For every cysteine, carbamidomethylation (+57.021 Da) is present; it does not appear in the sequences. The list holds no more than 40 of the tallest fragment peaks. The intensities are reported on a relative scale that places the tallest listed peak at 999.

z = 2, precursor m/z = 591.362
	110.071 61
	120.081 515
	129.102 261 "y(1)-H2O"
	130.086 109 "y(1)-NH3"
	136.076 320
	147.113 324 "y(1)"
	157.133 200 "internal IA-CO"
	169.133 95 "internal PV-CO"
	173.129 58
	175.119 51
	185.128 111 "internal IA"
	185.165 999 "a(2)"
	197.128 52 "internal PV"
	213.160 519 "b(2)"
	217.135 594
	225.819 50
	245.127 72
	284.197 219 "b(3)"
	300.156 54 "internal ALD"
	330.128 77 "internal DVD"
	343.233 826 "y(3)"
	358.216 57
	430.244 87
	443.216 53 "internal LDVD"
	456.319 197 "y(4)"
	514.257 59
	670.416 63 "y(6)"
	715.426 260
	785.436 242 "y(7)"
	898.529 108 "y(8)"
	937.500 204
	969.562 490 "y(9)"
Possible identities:
1) VIALDVDLPVK - very high
Molecular formula: C55H96N12O16
Theoretical neutral mass: 1180.7067 Da
Species: Solanum lycopersicum
Measured neutral mass: 1180.709 Da

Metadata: The sample comes from Solanum lycopersicum. The sample: strain: Micro-Tom; material: stamens from 10 mm floral buds. The protein sample was treated with trypsin for digestion. Run on Q Exactive.